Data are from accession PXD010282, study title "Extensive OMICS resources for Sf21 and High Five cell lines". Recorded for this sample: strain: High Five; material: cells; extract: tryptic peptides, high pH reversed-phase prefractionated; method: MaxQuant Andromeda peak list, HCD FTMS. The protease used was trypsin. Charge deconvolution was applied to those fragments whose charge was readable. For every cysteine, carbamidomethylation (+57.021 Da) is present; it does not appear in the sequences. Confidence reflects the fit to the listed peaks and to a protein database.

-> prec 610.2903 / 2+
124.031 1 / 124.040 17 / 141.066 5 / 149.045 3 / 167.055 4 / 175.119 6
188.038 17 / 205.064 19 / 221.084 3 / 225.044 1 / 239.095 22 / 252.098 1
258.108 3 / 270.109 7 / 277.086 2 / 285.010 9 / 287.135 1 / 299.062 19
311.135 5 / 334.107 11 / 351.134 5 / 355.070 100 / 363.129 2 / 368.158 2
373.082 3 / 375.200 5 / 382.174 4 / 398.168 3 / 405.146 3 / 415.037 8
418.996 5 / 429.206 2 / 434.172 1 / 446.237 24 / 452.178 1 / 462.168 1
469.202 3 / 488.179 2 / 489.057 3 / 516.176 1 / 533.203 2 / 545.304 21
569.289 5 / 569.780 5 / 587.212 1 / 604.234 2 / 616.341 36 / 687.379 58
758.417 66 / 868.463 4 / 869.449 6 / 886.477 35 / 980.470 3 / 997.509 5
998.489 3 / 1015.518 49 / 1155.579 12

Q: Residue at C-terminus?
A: Arginine (R)

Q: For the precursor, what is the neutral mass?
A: The calculation (m/z − 1.00728) × 2 returns 1218.566 Da.

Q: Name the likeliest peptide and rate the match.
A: GM[Oxidation]EQAAAVAAER, very strong, 99%

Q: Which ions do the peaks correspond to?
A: 175.119: y1; 375.200: y3; 446.237: y4; 545.304: y5; 616.341: y6; 687.379: y7; 758.417: y8; 886.477: y9; 1015.518: y10; 205.064: b2; 334.107: b3; 462.168: b4; 533.203: b5; 604.234: b6; 287.135: y2-NH3; 429.206: y4-NH3; 868.463: y9-H2O; 869.449: y9-NH3; 997.509: y10-H2O; 998.489: y10-NH3; 141.066: b2-CH4SO; 270.109: b3-CH4SO; 398.168: b4-CH4SO; 469.202: b5-CH4SO; 516.176: b5-NH3; 587.212: b6-NH3; 434.172: a4; 258.108: int. EQ; 277.086: int. M[Oxidation]E; 405.146: int. M[Oxidation]EQ

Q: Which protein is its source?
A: Atlastin-like isoform X1 (LOC113504803, A0A7E5WQM7, Trichoplusia ni), residues 563 to 574; the same sequence is also encoded elsewhere (other genes: 1).